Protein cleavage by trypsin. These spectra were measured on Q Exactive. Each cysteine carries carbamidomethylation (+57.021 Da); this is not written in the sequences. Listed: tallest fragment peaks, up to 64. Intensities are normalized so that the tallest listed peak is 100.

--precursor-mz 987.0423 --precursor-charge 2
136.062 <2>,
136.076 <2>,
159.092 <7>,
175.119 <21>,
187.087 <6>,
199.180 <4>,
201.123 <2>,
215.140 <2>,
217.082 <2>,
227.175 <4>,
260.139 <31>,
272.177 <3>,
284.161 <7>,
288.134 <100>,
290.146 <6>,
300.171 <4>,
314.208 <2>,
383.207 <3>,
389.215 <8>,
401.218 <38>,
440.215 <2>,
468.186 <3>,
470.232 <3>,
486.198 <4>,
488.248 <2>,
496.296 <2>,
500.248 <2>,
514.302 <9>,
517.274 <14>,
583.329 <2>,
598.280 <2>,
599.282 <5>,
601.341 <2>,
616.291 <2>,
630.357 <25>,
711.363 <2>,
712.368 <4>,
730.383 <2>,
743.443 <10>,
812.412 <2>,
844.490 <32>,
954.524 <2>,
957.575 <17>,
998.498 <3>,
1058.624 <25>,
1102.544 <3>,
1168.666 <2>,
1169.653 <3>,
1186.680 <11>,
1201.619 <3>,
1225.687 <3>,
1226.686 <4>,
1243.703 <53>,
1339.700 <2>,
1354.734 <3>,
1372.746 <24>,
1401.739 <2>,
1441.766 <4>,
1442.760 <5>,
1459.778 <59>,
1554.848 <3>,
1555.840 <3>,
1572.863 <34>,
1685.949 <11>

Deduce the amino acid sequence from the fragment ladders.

Neutral precursor mass: 1972.070 Da, from m/z 987.0423 at charge 2+.

Series: y; read from: C-terminus; start: water plus a proton (19.018):
y1 175.119: +156.101 = R
y2 290.146: +115.027 = D
y3 389.215: +99.069 = V
y4 517.274: +128.059 = Q
y5 630.357: +113.083 = L/I
y6 743.443: +113.086 = L/I
y7 844.490: +101.047 = T
y8 957.575: +113.085 = L/I
y9 1058.624: +101.049 = T
y10 1186.680: +128.056 = Q
y11 1243.703: +57.023 = G
y12 1372.746: +129.043 = E
y13 1459.778: +87.032 = S
y14 1572.863: +113.085 = L/I
y15 1685.949: +113.086 = L/I
How far from the last y ion to MH+? 287.13 = tentatively M + R, or T + W, order unknown

In the b series, reading runs from the N-terminus and begins at a proton (1.007):
b2 288.134: +287.127 = tentatively M + R, or T + W, order unknown
b3 401.218: +113.084 = L/I
b4 514.302: +113.084 = L/I
b5 601.341: +87.039 = S
b6 730.383: +129.042 = E

What the steps support is [287.127 Da]LLSEGQTLTLLQVDR; they leave the rest open. L is written for L/I.

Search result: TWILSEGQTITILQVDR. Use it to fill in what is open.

- TW: calculated 287.127, observed 287.127
The whole peptide comes to 1972.063 Da, against 1972.070 measured.

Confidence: firm, 99%
Labelled peaks:
ion	m/z
b2+	288.134
y13+	1459.778
y11+	1243.703
b3+	401.218
y14+	1572.863
y7+	844.490
a2+	260.139
y9+	1058.624
y5+	630.357
y12+	1372.746
y1+	175.119
y8+	957.575
y4+	517.274
y10+	1186.680
y15+	1685.949
y6+	743.443
b4+	514.302
y3+	389.215
imm. W	159.092
y2+	290.146
y13-NH3+	1442.760
y13-H2O+	1441.766
y11-NH3+	1226.686
int IL-CO	199.180
int WI	300.171
int IL	227.175
b6-H2O+	712.368
y14-NH3+	1555.840
int WI-CO	272.177
b3-H2O+	383.207
y12-H2O+	1354.734
b9-H2O+	998.498
y14-H2O+	1554.848
y10-NH3+	1169.653
y11-H2O+	1225.687
int LS	201.123
b5+	601.341
int TI	215.140
int ILS	314.208
b5-H2O+	583.329
b4-H2O+	496.296
b6+	730.383
y10-H2O+	1168.666
int SE	217.082
y4-NH3+	500.248